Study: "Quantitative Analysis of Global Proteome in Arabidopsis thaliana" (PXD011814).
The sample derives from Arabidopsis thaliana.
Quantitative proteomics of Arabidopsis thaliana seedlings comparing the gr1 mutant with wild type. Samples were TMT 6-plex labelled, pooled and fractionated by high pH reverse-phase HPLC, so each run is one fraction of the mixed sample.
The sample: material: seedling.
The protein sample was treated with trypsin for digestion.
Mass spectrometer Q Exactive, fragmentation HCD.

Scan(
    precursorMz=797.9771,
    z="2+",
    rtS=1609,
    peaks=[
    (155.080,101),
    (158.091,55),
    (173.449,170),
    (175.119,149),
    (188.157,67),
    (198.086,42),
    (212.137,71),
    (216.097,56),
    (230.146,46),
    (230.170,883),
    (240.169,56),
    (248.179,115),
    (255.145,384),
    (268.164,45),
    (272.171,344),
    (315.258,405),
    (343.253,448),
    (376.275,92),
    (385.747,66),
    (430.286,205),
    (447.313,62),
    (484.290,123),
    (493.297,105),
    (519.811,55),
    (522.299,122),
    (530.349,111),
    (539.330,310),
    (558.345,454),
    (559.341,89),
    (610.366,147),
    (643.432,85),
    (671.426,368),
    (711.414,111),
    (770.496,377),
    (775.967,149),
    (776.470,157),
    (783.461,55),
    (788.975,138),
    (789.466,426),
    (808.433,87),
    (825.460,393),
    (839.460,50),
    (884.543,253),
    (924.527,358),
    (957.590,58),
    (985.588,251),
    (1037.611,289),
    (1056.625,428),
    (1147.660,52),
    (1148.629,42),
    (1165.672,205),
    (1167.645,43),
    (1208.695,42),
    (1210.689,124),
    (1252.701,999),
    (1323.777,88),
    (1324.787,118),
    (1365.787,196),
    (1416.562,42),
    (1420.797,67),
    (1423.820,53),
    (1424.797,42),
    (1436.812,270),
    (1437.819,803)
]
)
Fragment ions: 175.12 y1; 272.17 y2; 539.33 y5; 610.37 y6; 711.41 y7; 825.46 y8; 924.53 y9; 1037.61 y10; 1165.67 y11; 1252.70 y12; 343.25 b1; 430.29 b2; 558.35 b3; 671.43 b4; 770.50 b5; 884.54 b6; 985.59 b7; 1056.63 b8; 1210.69 b10; 1323.78 b11; 158.09 y1-NH3; 255.15 y2-NH3; 522.30 y5-NH3; 808.43 y8-NH3; 1147.66 y11-H2O; 315.26 a1; 530.35 a3; 643.43 a4; 957.59 a7; 788.98 prec-H2O++; 789.47 prec-NH3++; 155.08 internal PG; 198.09 internal SQ-H2O; 216.10 internal SQ; 268.16 internal PGI; 230.17 tag ion; 1324.79 b11 isotope
Candidate: (+229.16)-ISQLVNTAPGIPR (0.99)
Calculated monoisotopic mass: 1593.9405 Da
Observed mass: 1593.940 Da
Residues whose order the peaks leave open: P9-G10